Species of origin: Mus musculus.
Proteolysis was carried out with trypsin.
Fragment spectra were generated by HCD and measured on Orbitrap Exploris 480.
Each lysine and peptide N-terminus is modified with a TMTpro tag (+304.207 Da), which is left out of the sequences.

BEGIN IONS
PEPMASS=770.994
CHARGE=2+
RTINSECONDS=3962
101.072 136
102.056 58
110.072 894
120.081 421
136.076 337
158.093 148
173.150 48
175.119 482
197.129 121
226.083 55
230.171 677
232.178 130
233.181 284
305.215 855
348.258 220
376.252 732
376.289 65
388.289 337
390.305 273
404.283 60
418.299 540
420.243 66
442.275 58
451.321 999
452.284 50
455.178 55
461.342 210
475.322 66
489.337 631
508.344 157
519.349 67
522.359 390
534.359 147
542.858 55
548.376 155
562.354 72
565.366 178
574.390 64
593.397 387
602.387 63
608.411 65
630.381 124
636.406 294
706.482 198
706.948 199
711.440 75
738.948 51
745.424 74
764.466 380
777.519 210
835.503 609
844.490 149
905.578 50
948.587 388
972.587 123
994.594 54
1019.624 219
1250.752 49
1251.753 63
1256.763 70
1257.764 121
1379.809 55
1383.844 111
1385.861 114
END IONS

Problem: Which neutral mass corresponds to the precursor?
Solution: 1539.973 Da; that is (m/z − 1.00728) times 2.

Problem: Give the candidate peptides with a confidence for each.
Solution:
1) AIFQAIAAK | 99%

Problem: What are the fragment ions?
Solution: 451.321: y1, 522.359: y2, 593.397: y3, 706.482: y4, 777.519: y5, 905.578: y6, 376.252: b1, 489.337: b2, 636.406: b3, 764.466: b4, 835.503: b5, 948.587: b6, 1019.624: b7, 348.258: a1, 461.342: a2, 608.411: a3, 101.072: imm(Q), 120.081: imm(F), 305.215: intact tag

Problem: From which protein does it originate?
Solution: 6-phosphogluconate dehydrogenase, decarboxylating (Pgd, Q9DCD0), residues 155 to 163.

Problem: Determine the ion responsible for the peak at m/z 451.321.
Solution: m/z 451.321 is assigned as y1, that is, the last residue (K), charge 1+.

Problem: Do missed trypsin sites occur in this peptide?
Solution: Zero.

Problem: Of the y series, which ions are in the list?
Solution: y1, y2, y3, y4, y5 and y6.